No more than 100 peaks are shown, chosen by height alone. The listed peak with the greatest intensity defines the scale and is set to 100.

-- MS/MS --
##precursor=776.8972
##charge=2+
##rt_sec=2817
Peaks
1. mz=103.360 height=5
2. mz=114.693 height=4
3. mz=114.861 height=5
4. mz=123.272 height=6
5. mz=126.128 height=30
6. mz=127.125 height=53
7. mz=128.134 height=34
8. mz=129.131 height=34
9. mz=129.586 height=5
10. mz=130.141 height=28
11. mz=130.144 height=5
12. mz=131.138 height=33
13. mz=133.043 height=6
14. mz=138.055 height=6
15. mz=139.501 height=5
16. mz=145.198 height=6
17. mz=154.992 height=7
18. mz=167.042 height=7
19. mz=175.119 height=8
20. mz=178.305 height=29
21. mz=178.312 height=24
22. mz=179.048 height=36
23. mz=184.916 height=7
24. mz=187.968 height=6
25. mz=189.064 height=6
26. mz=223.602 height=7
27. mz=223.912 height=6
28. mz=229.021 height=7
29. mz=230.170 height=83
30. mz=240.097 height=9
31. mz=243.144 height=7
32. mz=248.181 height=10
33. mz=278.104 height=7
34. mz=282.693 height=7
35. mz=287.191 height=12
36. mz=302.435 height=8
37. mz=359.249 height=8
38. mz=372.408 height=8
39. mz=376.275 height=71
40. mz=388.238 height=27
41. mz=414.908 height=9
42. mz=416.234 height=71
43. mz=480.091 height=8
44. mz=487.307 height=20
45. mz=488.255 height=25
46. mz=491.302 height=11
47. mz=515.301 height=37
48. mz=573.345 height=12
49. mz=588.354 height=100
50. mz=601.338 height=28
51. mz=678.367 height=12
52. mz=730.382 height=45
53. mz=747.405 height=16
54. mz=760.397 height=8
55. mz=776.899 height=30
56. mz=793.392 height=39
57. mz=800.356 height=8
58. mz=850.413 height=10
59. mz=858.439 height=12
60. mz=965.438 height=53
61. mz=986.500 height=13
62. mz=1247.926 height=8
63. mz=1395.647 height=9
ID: [TMT6plex]-GEVYDGDPDK[TMT6plex], 99%
Formula: C62[13C]8H107N13[15N]2O24
Calculated mass: 1551.7822 Da
Mass error: -1.5 ppm
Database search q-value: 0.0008
Species: Mus musculus
Fragment matches:
| m/z | ion |
|---|---|
| 376.275 | y1 |
| 491.302 | y2 |
| 588.354 | y3 |
| 760.397 | y5 |
| 287.191 | b1 |
| 416.234 | b2 |
| 515.301 | b3 |
| 678.367 | b4 |
| 793.392 | b5 |
| 850.413 | b6 |
| 965.438 | b7 |
| 359.249 | y1-NH3 |
| 388.238 | a2 |
| 487.307 | a3 |
| 776.899 | parent²⁺ |
| 230.170 | tag ion |
| 126.128 | reporter |
| 127.125 | reporter |
| 128.134 | reporter |
| 129.131 | reporter |
| 130.141 | reporter |
| 130.144 | reporter |
| 131.138 | reporter |

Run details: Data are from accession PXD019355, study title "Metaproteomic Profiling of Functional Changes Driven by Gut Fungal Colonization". Sample from Mus musculus. Sample conditions: material: jejunal tissue. Proteins were cut into peptides with trypsin. MS instrument: Orbitrap Fusion Lumos | fragmentation: HCD.